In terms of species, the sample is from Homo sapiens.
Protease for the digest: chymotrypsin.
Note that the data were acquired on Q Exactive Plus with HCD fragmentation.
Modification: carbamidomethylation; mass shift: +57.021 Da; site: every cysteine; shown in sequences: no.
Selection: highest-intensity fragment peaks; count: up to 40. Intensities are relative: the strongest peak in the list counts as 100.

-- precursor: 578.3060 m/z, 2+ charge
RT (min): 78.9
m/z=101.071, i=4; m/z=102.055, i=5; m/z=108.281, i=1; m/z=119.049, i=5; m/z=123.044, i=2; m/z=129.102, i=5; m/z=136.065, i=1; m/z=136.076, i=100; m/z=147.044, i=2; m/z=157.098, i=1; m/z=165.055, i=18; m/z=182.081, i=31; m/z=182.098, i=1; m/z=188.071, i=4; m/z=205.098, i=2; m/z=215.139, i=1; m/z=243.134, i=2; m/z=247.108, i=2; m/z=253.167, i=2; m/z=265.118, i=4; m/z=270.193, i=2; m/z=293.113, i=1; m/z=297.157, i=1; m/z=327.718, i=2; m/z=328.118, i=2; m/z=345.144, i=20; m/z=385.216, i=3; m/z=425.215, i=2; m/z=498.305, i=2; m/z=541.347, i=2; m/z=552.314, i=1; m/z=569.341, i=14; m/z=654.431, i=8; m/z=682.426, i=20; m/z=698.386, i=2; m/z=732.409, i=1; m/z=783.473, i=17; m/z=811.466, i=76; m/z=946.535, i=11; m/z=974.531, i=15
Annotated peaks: 136.08 = Imm-Y | 811.47 = b_7 | 182.08 = y_1 | 682.43 = b_6 | 345.14 = y_2 | 783.47 = a_7 | 974.53 = b_8 | 569.34 = b_5 | 946.54 = a_8 | 654.43 = a_6 | 102.06 = Imm-E | 265.12 = internal EY-CO | 385.22 = b_3 | 243.13 = internal LE | 253.17 = b_2-NH3 | 498.31 = b_4 | 541.35 = a_5 | 270.19 = b_2 | 293.11 = internal EY | 215.14 = internal LE-CO | 552.31 = b_5-NH3
Shortlist:
1. IRDLALEYY (firm, 99%)
Calculated mass: 1154.5972 Da; Error: +0.2 ppm; Matched intensity: 86%; Bonds covered: 7 of 8; Observed mass: 1154.597 Da